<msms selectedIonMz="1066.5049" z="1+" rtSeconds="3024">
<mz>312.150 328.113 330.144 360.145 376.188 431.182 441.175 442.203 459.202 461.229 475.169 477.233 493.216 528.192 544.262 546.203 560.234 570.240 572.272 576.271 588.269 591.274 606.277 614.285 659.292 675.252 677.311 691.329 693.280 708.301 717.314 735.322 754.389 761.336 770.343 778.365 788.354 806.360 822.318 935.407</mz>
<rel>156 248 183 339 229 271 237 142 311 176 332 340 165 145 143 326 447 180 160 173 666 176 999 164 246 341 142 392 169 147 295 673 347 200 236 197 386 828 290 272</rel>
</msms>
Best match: FLDTEEAEL
Estimated probability: 98%
Molecular formula: C47H71N9O19; Explained intensity: 55%; Bond coverage: 6 of 8; From protein: Regulator of nonsense transcripts 1 (UPF1, Q92900); Position in protein: 15-23
Peak annotations:
| m/z | ion |
|---|---|
| 461.229 | y4 |
| 691.329 | y6 |
| 376.188 | b3 |
| 477.233 | b4 |
| 606.277 | b5 |
| 735.322 | b6 |
| 806.360 | b7 |
| 935.407 | b8 |
| 572.272 | y5-H2O |
| 588.269 | b5-H2O |
| 717.314 | b6-H2O |
| 788.354 | b7-H2O |
| 778.365 | a7 |
| 360.145 | TEE internal |
| 431.182 | TEEA internal |
| 475.169 | DTEE internal |

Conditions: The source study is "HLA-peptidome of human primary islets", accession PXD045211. The sample material stems from Homo sapiens. The study asks how interferon-alpha changes the HLA class I peptide repertoire presented by pancreatic beta cells, relevant to type 1 diabetes. This dataset holds the validation arm: HLA-I-bound peptides eluted from untreated primary human islet preparations from two non-diabetic donors, each injected twice. Experimental condition: material: pancreatic islets; clinical group: non-diabetic donor; treatment: none (untreated); extract: HLA class I-bound peptides (W6/32 immunoprecipitation). Enzyme: none (no digestion step). Instrument = timsTOF SCP.